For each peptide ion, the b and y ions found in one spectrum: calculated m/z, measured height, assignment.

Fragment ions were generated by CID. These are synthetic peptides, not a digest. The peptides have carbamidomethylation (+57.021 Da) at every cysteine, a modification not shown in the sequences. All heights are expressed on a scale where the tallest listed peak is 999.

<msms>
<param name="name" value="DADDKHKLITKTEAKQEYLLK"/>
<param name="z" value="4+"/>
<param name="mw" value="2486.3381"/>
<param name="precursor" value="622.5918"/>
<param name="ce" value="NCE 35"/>
<m_z>187.071 260.197 302.098 331.531 333.197 341.643 346.186 373.281 374.545 397.226 405.691 408.227 417.125 422.566 450.926 456.249 461.274 462.233 484.608 496.792 499.263 518.775 522.303 522.942 536.344 545.220 559.998 561.314 565.641 569.299 602.696 608.327 611.838 633.346 648.382 651.341 665.387 675.885 682.279 683.870 691.081 705.695 726.409 729.423 743.390 748.391 767.765 781.085 782.951 783.910 791.444 793.445 810.374 839.493 847.957 903.540 911.987 921.540 923.458 972.070 976.508 992.578 1036.542 1058.039 1114.582 1121.620 1222.668</m_z>
<I>70 60 50 20 10 20 20 40 10 140 290 20 80 20 30 20 100 220 50 699 50 300 70 80 210 140 180 100 360 170 290 240 300 120 559 40 190 110 110 30 350 140 509 380 220 639 999 250 639 230 60 310 140 699 220 140 10 50 30 60 30 50 20 10 40 20 30</I>
<annotation>"b2" "y2" "b3" "y8^3+" "y5^2+" "b6^2+" "b9^3+" "y3" "y9^3+" "y6^2+" "b7^2+" "y10^3+" "b4" "b11^3+" "y11^3+" "b12^3+" "y7^2+" "b8^2+" "y12^3+" "y8^2+" "b13^3+" "b9^2+" "y13^3+" "b14^3+" "y4" "b5" "y14^3+" "y9^2+" "b15^3+" "b10^2+" "y15^3+" "b16^3+" "y10^2+" "b11^2+" "y16^3+" "b17^3+" "y5" "y11^2+" "b6" "b12^2+" "y17^3+" "b18^3+" "y12^2+" "y18^3+" "b19^3+" "b13^2+" "y19^3+" "b20^3+" "y13^2+" "b14^2+" "y20^3+" "y6" "b7" "y14^2+" "b15^2+" "y15^2+" "b16^2+" "y7" "b8" "y16^2+" "b17^2+" "y8" "b9" "b18^2+" "b19^2+" "y9" "y10"</annotation>
</msms>

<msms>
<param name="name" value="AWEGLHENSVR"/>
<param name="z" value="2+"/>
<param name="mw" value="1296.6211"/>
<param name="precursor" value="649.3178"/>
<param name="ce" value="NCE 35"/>
<m_z>258.124 274.187 361.219 371.186 387.166 427.728 444.188 456.238 475.262 520.760 557.272 604.305 613.799 694.331 741.364 823.373 854.448 911.469 937.416 1024.448 1040.512 1123.517</m_z>
<I>240 20 60 170 40 30 70 290 250 410 80 460 190 180 999 130 140 619 50 30 360 60</I>
<annotation>"b2" "y2" "y3" "y6^2+" "b3" "y7^2+" "b4" "y8^2+" "y4" "y9^2+" "b5" "y5" "y10^2+" "b6" "y6" "b7" "y7" "y8" "b8" "b9" "y9" "b10"</annotation>
</msms>

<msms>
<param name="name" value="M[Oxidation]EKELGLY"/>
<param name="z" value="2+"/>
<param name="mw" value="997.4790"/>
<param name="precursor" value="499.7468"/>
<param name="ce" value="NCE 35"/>
<m_z>182.081 277.085 295.165 352.187 405.180 409.210 465.271 534.223 647.307 704.328 722.408 817.412</m_z>
<I>480 70 80 60 10 360 30 40 120 220 170 999</I>
<annotation>"y1" "b2" "y2" "y3" "b3" "b7^2+" "y4" "b4" "b5" "b6" "y6" "b7"</annotation>
</msms>

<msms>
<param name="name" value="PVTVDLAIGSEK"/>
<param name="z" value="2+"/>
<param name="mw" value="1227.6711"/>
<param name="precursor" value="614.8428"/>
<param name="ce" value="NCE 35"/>
<m_z>197.128 276.155 298.176 363.187 397.245 420.209 466.258 512.271 516.782 533.293 566.316 604.330 625.356 696.393 717.414 809.477 832.441 866.498 931.509 953.530 1032.557 1082.573 1131.626</m_z>
<I>100 30 110 60 40 160 10 150 20 110 30 110 20 60 180 70 320 50 210 10 999 20 40</I>
<annotation>"b2" "y2" "b3" "y3" "b4" "y4" "y9^2+" "b5" "y10^2+" "y5" "y11^2+" "y6" "b6" "b7" "y7" "b8" "y8" "b9" "y9" "b10" "y10" "b11" "y11"</annotation>
</msms>

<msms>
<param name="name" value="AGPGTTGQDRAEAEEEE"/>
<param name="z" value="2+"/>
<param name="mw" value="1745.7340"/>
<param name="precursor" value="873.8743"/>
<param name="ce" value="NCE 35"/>
<m_z>277.103 283.140 384.188 406.146 485.235 535.188 542.257 571.265 606.225 606.784 631.760 670.315 671.305 682.284 735.268 735.826 785.342 800.348 806.305 809.845 838.356 941.444 962.406 1012.481 1077.433 1141.523 1205.492 1212.560 1262.513 1341.603 1363.561 1470.646</m_z>
<I>60 10 20 140 50 140 10 30 160 30 30 30 200 30 90 809 40 999 150 10 120 160 190 130 70 679 80 390 270 599 90 280</I>
<annotation>"y2" "b4" "b5" "y3" "b6" "y4" "b7" "b12^2+" "y5" "b13^2+" "y11^2+" "b8" "b14^2+" "y12^2+" "y6" "b15^2+" "b9" "b16^2+" "y7" "y15^2+" "y16^2+" "b10" "y8" "b11" "y9" "b12" "y10" "b13" "y11" "b14" "y12" "b15"</annotation>
</msms>

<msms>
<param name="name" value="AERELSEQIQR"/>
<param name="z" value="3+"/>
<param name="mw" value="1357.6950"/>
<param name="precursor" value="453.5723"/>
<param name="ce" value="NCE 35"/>
<m_z>175.119 201.087 208.634 243.619 272.664 300.161 303.178 337.185 343.677 357.188 380.701 408.198 416.262 437.243 472.228 486.231 528.770 544.320 579.815 592.799 599.315 644.336 673.363 686.347 760.395 815.389 943.448</m_z>
<I>250 90 50 50 190 20 599 130 300 80 30 949 999 190 729 40 450 839 60 619 30 50 200 230 30 140 130</I>
<annotation>"y1" "b2" "y3^2+" "b4^2+" "y4^2+" "b5^2+" "y2" "y5^2+" "b6^2+" "b3" "y6^2+" "b7^2+" "y3" "y7^2+" "b8^2+" "b4" "b9^2+" "y4" "y9^2+" "b10^2+" "b5" "y10^2+" "y5" "b6" "y6" "b7" "b8"</annotation>
</msms>

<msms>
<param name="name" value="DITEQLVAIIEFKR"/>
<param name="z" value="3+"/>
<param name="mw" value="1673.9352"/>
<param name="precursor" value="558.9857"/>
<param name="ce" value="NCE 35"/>
<m_z>229.118 488.303 544.845 608.874 673.396 723.919</m_z>
<I>40 10 10 30 40 999</I>
<annotation>"b2" "y8^2+" "y9^2+" "y10^2+" "y11^2+" "y12^2+"</annotation>
</msms>

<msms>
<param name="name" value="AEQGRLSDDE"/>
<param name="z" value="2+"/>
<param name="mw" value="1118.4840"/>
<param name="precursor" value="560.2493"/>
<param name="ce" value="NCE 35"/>
<m_z>201.087 263.087 329.146 378.114 386.167 396.180 429.209 460.209 465.146 486.723 524.731 542.268 578.230 655.352 734.332 742.384 791.353 857.411 919.412 972.438</m_z>
<I>170 220 120 180 80 20 60 999 220 819 200 849 200 360 60 400 589 360 519 270</I>
<annotation>"b2" "y2" "b3" "y3" "b4" "y7^2+" "b8^2+" "y8^2+" "y4" "b9^2+" "y9^2+" "b5" "y5" "b6" "y6" "b7" "y7" "b8" "y8" "b9"</annotation>
</msms>

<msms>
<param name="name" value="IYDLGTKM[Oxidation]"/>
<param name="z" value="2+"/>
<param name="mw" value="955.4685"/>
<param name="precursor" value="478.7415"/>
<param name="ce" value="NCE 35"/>
<m_z>166.053 277.155 294.148 392.182 395.196 396.219 422.199 452.217 505.266 562.287 565.301 663.335 680.328 791.430 843.392</m_z>
<I>80 300 30 410 80 20 30 440 90 30 210 50 999 140 110</I>
<annotation>"y1" "b2" "y2" "b3" "y3" "b7^2+" "y7^2+" "y4" "b4" "b5" "y5" "b6" "y6" "b7" "y7"</annotation>
</msms>

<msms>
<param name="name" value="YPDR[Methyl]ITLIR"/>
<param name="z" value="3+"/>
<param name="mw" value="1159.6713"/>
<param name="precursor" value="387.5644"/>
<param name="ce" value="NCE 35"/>
<m_z>251.671 261.123 288.203 308.213 330.179 376.150 380.703 393.271 401.287 450.785 499.311 502.335</m_z>
<I>10 20 30 20 30 20 50 40 60 220 999 50</I>
<annotation>"y4^2+" "b2" "y2" "y5^2+" "b5^2+" "b3" "b6^2+" "y6^2+" "y3" "y7^2+" "y8^2+" "y4"</annotation>
</msms>